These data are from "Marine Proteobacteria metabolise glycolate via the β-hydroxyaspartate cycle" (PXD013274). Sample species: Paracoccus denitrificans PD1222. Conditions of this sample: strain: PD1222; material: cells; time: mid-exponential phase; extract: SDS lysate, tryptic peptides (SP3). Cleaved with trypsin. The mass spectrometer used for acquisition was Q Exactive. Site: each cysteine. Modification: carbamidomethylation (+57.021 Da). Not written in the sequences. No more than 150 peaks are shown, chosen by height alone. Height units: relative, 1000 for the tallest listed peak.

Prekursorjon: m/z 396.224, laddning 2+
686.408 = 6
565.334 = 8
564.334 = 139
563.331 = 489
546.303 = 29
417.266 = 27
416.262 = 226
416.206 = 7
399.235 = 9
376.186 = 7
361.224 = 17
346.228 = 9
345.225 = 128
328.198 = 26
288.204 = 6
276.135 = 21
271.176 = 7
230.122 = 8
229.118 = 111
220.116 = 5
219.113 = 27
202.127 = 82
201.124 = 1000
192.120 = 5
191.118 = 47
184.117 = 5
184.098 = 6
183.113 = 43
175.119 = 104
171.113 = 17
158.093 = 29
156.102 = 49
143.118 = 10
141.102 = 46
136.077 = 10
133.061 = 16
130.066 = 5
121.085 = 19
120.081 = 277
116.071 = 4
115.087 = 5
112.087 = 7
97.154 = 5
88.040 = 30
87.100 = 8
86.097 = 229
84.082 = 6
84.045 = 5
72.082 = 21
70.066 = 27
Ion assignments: 175.119 y1; 288.204 y2; 345.225 y3; 416.262 y4; 563.331 y5; 229.118 b2; 376.186 b3; 158.093 y1-NH3; 271.176 y2-NH3; 328.198 y3-NH3; 399.235 y4-NH3; 546.303 y5-NH3; 88.040 a1; 201.124 a2; 143.118 internal-GI-CO; 171.113 internal-GI; 191.118 internal-FA-CO; 219.113 internal-FA; 276.135 internal-FAG; 86.097 imm L/I; 112.087 imm R-NH3; 120.081 imm F; 87.100 imm L/I isotope; 121.085 imm F isotope; 192.120 internal-FA-CO isotope; 202.127 a2 isotope; 220.116 internal-FA isotope; 230.122 b2 isotope; 346.228 y3 isotope; 417.266 y4 isotope; 564.334 y5 isotope; 565.334 y5 2nd isotope
Sequences that fit: {"DIFAGIR": "95%"}
Mods: none
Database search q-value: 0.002
Source protein: UPF0145 protein Pden_3965 (Pden_3965, A1B937)
Species: Paracoccus denitrificans